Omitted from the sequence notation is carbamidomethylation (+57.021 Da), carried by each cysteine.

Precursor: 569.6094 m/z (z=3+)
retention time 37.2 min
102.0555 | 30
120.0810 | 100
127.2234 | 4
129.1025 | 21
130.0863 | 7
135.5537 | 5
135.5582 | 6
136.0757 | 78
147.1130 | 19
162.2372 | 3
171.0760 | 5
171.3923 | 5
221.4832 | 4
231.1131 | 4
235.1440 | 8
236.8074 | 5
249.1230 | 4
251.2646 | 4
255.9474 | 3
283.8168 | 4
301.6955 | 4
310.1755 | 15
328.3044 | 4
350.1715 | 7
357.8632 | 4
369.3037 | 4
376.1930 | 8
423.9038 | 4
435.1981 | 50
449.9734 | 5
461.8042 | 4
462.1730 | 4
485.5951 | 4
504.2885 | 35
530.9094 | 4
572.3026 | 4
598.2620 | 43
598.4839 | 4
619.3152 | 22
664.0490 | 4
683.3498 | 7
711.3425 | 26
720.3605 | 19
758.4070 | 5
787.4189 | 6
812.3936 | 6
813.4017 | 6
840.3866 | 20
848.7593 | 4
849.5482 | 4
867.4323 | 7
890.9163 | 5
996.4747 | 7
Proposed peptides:
  RYDYLEFTDSRGGK | confident, 99%
PTMs: none; Elemental formula: C75H111N21O25; Calculated mass: 1705.8060 Da; Error: +0.2 ppm; Backbone bonds with an ion: 8 of 13; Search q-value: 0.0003; Protein: Zinc finger ZZ-type and EF-hand domain-containing protein 1 (Zzef1, Q5SSH7); Organism: Mus musculus; Measured neutral mass: 1705.806 Da
Interpreted peaks:
ion	m/z
Imm-E	102.06
Imm-F	120.08
y1-H2O	129.10
y1-NH3	130.09
Imm-Y	136.08
y1	147.11
internal FT-H2O	231.11
internal FT	249.12
b3	435.20
y5	504.29
b4	598.26
y6	619.32
a5	683.35
b5	711.34
y7	720.36
a6	812.39
a6 iso1	813.40
b6	840.39
y8	867.43
y9	996.47

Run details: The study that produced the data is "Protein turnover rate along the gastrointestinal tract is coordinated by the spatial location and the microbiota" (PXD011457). Biological source: Mus musculus. The protein sample was treated with trypsin for digestion. Fragmentation type: HCD.